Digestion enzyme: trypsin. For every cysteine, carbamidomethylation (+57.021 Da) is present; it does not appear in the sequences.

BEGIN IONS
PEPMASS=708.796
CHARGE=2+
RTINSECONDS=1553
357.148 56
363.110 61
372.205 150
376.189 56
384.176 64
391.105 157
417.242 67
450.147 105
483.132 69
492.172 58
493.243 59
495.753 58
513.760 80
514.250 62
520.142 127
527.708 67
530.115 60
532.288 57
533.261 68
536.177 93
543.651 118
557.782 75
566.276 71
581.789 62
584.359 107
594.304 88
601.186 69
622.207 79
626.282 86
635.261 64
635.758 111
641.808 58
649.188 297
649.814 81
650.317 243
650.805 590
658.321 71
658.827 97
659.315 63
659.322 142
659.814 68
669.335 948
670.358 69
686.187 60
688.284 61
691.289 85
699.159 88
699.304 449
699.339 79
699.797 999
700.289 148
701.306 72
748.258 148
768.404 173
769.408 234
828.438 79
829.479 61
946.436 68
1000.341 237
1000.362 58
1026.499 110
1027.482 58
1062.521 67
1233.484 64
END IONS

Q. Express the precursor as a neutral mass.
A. In daltons, 1415.577, from (m/z − 1.00728) × 2.

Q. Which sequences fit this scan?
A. FY(ph)EEVHDLER 0.99

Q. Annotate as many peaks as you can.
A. 699.797 prec-H2O^2+; 669.335 y5; 649.188 b4; 1000.341 b7; 768.404 y6; 391.105 b2; 700.289 prec-NH3^2+; 748.258 b5; 520.142 b3; 1026.499 y8; 601.186 int Y(ph)EEV; 659.814 prec-H3PO4^2+; 417.242 y3; 635.261 y9^2+; 363.110 a2; 376.189 y6-NH3^2+

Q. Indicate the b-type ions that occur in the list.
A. b2, b3, b4, b5 and b7.

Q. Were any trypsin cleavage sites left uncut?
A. Zero.

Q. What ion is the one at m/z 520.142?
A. m/z 520.142 = b3; the first 3 residues (FYE), charge 1+.